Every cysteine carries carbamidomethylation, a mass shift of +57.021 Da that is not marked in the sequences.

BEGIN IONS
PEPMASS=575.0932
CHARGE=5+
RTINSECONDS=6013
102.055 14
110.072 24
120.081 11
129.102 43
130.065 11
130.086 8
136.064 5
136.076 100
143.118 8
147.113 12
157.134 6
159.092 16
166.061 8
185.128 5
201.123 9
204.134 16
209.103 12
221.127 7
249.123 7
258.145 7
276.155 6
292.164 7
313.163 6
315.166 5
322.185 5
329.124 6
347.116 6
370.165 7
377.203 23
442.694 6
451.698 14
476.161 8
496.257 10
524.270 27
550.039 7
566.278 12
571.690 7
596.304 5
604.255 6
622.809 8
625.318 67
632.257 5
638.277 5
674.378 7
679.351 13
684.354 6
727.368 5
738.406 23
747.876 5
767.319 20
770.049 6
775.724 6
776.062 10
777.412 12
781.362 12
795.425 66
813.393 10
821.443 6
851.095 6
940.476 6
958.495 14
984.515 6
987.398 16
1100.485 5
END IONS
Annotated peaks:
y1 +K	147.113
y2 +G	204.134
y11²⁺	622.809
y12²⁺ +L	679.351
y13²⁺ +H	747.876
y19³⁺	770.049
b2 +HA	209.103
b3 +L	322.185
b10²⁺	596.304
b19³⁺	775.724
y1-H2O	129.102
y1-NH3	130.086
y3-H2O	315.166
precursor-NH3⁵⁺	571.690
Imm-E	102.055
Imm-H	110.072
Imm-W	159.092
b19³⁺ M+1	776.062
Interpretation: HALLEEENRVWHLVRPTDEVDEGK
Chance of being right: 90%
PTMs: none
Calculated monoisotopic mass: 2870.4311 Da
Share of listed intensity explained: 25%
Bonds covered: 10 of 23
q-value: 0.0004
Precursor neutral mass: 2870.430 Da
Order not shown by the fragments: H1-A2, L4-E5, E6-V10, V14-E19, V20-E22

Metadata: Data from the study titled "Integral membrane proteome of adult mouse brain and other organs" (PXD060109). Organism of origin: Mus musculus. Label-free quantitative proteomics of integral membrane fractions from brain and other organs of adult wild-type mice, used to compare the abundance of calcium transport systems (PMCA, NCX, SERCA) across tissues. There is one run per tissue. The sample: genotype: wild type; material: kidney; extract: integral membrane fraction (carbonate-extracted); time: adult. Proteins were cut into peptides with trypsin.